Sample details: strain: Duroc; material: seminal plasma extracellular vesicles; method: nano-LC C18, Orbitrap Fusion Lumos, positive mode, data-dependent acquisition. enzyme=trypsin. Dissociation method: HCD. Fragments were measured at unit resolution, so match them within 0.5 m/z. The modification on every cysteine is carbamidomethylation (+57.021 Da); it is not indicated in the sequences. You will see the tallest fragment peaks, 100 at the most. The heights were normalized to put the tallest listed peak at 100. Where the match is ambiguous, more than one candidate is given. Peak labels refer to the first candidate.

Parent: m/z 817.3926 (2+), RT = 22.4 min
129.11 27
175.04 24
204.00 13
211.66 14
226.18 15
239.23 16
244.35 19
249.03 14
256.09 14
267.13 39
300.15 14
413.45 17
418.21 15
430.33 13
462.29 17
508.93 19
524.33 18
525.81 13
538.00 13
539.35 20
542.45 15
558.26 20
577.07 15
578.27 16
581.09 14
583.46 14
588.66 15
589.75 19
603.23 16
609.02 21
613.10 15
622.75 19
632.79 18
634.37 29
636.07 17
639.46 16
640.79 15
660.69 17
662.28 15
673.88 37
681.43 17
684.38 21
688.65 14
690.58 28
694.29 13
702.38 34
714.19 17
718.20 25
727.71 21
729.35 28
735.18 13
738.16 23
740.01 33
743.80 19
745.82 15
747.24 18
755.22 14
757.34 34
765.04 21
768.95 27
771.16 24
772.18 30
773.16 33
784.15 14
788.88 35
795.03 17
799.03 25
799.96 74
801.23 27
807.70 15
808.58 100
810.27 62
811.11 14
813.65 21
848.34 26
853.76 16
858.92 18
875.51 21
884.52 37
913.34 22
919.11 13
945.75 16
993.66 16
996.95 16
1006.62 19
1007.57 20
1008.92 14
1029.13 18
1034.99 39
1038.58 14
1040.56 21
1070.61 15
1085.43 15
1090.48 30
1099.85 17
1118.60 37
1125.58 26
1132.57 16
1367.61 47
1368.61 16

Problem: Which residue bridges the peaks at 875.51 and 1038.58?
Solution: The observed gap, 163.07, agrees with the residue mass of tyrosine (Y), 163.06.

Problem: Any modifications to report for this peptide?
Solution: No, none to report.

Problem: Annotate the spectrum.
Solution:
175.04: y1
462.29: y3
634.37: y5
747.24: y6
875.51: y7
1038.58: y8
1125.58: y9
1367.61: y12
684.38: y12²⁺
267.13: b2
729.35: y6-H2O
249.03: b2-H2O
578.27: b6-H2O
1040.56: b10-NH3
239.23: a2
808.58: precursor-H2O²⁺
1368.61: y12 isotope

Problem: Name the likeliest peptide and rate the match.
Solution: HEGGQSYKIGDTWR - 0.99